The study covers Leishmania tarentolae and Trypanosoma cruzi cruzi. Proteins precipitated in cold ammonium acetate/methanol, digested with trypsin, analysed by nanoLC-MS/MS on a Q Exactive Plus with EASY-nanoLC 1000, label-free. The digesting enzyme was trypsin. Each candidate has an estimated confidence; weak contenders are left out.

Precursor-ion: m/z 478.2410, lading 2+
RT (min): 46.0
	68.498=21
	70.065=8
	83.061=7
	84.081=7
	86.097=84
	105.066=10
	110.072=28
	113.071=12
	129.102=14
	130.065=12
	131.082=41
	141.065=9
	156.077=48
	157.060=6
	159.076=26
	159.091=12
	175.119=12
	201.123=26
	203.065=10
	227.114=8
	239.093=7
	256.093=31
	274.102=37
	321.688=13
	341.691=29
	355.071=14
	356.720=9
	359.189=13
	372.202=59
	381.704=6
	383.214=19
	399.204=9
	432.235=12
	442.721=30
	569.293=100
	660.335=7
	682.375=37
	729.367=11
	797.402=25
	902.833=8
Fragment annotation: 86.097 = imm L/I, 110.072 = imm H, 131.082 = a2, 141.065 = b2-H2O, 156.077 = y1, 159.076 = b2, 159.091 = imm W, 203.065 = internal-SD, 227.114 = y2, 256.093 = b3-H2O, 274.102 = b3, 341.691 = y5^2+, 383.214 = y3, 399.204 = y6^2+, 442.721 = y7^2+, 569.293 = y4, 682.375 = y5, 729.367 = b6, 797.402 = y6
Peptide matches:
#1 ASDIWRAH, very high, 99%
PTMs: none; Monoisotopic mass: 954.4672 Da; Share of listed intensity explained: 68%; Bonds covered: 7 of 7; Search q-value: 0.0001; Order not shown by the fragments: none